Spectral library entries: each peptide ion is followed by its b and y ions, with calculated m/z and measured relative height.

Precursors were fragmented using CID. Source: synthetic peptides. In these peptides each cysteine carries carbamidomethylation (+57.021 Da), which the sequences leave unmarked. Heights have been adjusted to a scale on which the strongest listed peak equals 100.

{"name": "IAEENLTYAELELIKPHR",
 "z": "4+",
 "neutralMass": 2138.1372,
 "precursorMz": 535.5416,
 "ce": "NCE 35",
 "m_z": [684.885, 456.926, 603.354, 670.341, 735.409, 490.609, 567.835, 652.346, 557.257, 503.314, 402.572, 676.025, 771.388, 185.128, 934.452, 335.878, 446.772, 314.171, 409.231, 382.250, 443.214, 609.332, 655.682, 205.119, 269.166, 566.318, 650.410, 325.708, 378.893, 298.184, 848.973, 175.119, 791.951, 913.494, 1005.489, 1005.620, 528.303, 312.178, 763.494, 1134.531, 1134.663, 914.491, 892.536, 255.169, 179.780, 1013.534, 1376.658, 1489.742],
 "intensity": [100, 74, 63, 59, 53, 42, 26, 21, 16, 15, 15, 13, 11, 8, 5, 5, 4, 3, 3, 3, 3, 2, 2, 1, 1, 1, 1, 1, 1, 1, 1, 1, 1, 1, 1, 1, 1, 1, 1, 1, 1, 1, 1, 1, 1, 1, 1, 1],
 "label": ["y11(2+)", "y11(3+)", "y10(2+)", "b6", "y12(2+)", "y12(3+)", "y9(2+)", "y16(3+)", "b5", "y8(2+)", "y10(3+)", "y17(3+)", "b7", "b2", "b8", "y8(3+)", "y7(2+)", "b3", "y3", "y6(2+)", "b4", "y15(3+)", "b17(3+)", "y3(2+)", "y4(2+)", "y14(3+)", "y5", "y5(2+)", "y9(3+)", "y7(3+)", "y14(2+)", "y1", "y13(2+)", "y15(2+)", "b9", "y8", "y13(3+)", "y2", "y6", "b10", "y9", "b16(2+)", "y7", "y6(3+)", "y4(3+)", "y17(2+)", "b12", "b13"]}

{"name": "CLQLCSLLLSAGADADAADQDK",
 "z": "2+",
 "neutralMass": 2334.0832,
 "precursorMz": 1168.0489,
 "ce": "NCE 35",
 "m_z": [1234.518, 1076.449, 1147.486, 1347.602, 1101.579, 830.905, 1460.686, 948.391, 988.495, 1573.770, 1573.771, 1019.428, 1387.707, 1660.802, 647.299, 875.411, 1188.612, 576.262, 762.326, 762.327, 1259.649, 1820.833, 505.225, 1031.491, 1759.835, 1933.917, 538.728, 1316.670, 675.295, 515.265, 1830.872, 787.389, 967.462, 390.198, 1688.798, 1502.734, 1945.899, 674.305, 402.181, 730.847, 617.763, 574.247],
 "intensity": [100, 76, 56, 51, 48, 34, 31, 23, 22, 13, 13, 12, 11, 11, 11, 10, 10, 9, 9, 9, 9, 7, 7, 7, 6, 6, 6, 6, 5, 5, 5, 4, 4, 4, 3, 3, 2, 2, 2, 2, 1, 1],
 "label": ["y13", "y11", "y12", "y14", "b9", "y17(2+)", "y15", "y9", "b8", "y16", "b15", "y10", "b13", "y17", "y6", "b7", "b10", "y5", "y7", "b6", "b11", "y18", "y4", "y20(2+)", "b17", "y19", "y11(2+)", "b12", "b5", "b4", "b18", "y16(2+)", "y19(2+)", "y3", "b16", "b14", "b19", "y14(2+)", "b3", "y15(2+)", "y13(2+)", "y12(2+)"]}

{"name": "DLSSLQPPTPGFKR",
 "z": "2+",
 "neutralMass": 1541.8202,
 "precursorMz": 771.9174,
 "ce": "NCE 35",
 "m_z": [899.510, 714.404, 1027.568, 604.357, 644.325, 516.266, 802.457, 657.862, 450.259, 450.282, 939.478, 614.346, 705.404, 741.378, 316.150, 1140.652, 403.182, 229.118, 1227.684, 1368.716, 1314.716, 507.304, 1240.621, 514.288, 303.214, 838.430, 1093.552, 1036.531],
 "intensity": [100, 12, 11, 10, 6, 6, 5, 5, 4, 4, 2, 2, 2, 2, 2, 1, 1, 1, 1, 1, 1, 1, 1, 1, 1, 1, 1, 1],
 "label": ["y8", "y13(2+)", "y9", "y5", "b6", "b5", "y7", "y12(2+)", "y8(2+)", "y3", "b9", "y11(2+)", "y6", "b7", "b3", "y10", "b4", "b2", "y11", "b13", "y12", "y4", "b12", "y9(2+)", "y2", "b8", "b11", "b10"]}